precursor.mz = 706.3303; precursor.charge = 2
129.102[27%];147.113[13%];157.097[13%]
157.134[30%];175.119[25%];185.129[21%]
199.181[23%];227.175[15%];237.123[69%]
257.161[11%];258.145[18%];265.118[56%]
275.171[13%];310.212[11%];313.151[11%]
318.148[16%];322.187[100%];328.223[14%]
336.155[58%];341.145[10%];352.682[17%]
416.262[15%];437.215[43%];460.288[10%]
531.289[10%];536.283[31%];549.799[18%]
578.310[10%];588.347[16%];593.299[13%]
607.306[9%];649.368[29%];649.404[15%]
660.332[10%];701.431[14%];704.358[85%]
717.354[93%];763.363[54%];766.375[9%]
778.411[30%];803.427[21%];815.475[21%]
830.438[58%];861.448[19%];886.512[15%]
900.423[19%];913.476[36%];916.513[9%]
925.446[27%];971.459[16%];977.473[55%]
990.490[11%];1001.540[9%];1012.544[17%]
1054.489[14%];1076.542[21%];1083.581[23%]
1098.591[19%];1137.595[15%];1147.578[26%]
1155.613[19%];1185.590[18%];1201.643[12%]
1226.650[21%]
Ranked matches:
  VGSNEM[+15.9949]ELVDFR - 0.99
Modified residues: oxidation on M6
Chemical formula: C59H94N16O22S
Theoretical neutral mass: 1410.6449 Da
Mass error: +0.8 ppm
Cleavages seen: 9 of 11
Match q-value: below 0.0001
Protein's organism: Sulfurospirillum multivorans
Observed mass: 1410.646 Da
Residues the ladder does not order: V1-G2, S3-N4
Interpreted peaks:
| m/z | ion |
|---|---|
| 129.102 | a2 |
| 157.097 | b2 |
| 175.119 | y1 |
| 322.187 | y2 |
| 341.145 | b4-NH3 |
| 437.215 | y3 |
| 536.283 | y4 |
| 649.368 | y5 |
| 778.411 | y6 |
| 861.448 | y7-CH4SO |
| 925.446 | y7 |
| 990.490 | y8-CH4SO |
| 1054.489 | y8 |
Likely interfering peptide: ILTLAHPFEDQK [z=2] - y1 147.113, b2 227.175, y2 275.171, b3 328.223, b6 649.404, y6 763.363, y7 900.423, y8 971.459, b10 1137.595, y10 1185.590

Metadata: Organisms in this study: Sulfurospirillum multivorans and Sulfurospirillum cavolei NBRC 109482. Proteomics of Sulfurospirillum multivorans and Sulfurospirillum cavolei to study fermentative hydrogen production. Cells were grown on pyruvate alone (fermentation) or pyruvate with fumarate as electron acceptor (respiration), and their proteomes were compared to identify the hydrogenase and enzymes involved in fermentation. Cells lysed by bead mill; crude extract run briefly into SDS gel, band excised, reduced, alkylated, trypsin digested, ZipTip desalted; nano-LC C18 90 min gradient, Orbitrap Fusion DDA with HCD. Experimental condition: material: cells; extract: crude extract, short SDS gel cleanup. The protease used was trypsin. Data were collected with HCD fragmentation on Orbitrap Fusion.